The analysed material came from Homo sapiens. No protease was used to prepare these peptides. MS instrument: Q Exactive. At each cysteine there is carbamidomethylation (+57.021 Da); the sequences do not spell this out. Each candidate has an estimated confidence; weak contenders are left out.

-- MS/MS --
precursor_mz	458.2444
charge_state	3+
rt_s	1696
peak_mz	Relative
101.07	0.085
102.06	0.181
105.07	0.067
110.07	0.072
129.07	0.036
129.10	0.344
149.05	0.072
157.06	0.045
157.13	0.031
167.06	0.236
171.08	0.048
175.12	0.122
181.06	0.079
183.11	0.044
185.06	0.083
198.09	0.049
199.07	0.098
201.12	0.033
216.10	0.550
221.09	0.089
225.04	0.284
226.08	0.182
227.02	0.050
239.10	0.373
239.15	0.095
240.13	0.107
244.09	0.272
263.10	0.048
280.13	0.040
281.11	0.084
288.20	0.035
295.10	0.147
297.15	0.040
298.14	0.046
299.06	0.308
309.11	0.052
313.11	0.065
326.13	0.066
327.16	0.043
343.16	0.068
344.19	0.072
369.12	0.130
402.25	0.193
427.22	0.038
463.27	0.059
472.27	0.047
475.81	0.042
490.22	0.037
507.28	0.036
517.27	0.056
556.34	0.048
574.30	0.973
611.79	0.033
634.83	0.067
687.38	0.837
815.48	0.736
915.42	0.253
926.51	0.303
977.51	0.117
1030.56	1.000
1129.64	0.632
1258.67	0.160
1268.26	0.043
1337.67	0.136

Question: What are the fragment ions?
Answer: 175.12: y1, 288.20: y2, 402.25: y3, 517.27: y4, 574.30: y5, 687.38: y6, 344.19: y6^2+, 815.48: y7, 472.27: y8^2+, 1030.56: y9, 1129.64: y10, 1258.67: y11, 244.09: b2, 343.16: b3, 926.51: y8-17, 463.27: y8-18^2+, 507.28: y9-17^2+, 226.08: b2-18, 326.13: b3-17, 216.10: a2, 101.07: imm(Q), 102.06: imm(E)

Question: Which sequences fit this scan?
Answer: NEVSQKIGDNLR (very high)

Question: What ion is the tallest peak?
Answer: Assignment for m/z 1030.56: y9, i.e. the last 9 residues (SQKIGDNLR), charge 1+.

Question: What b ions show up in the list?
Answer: b2 and b3.

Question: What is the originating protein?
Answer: Apolipoprotein A-IV (APOA4, P06727), residues 118 to 129.

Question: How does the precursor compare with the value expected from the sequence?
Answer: Taking 458.2442 as the calculated m/z, the error equals +0.5 ppm.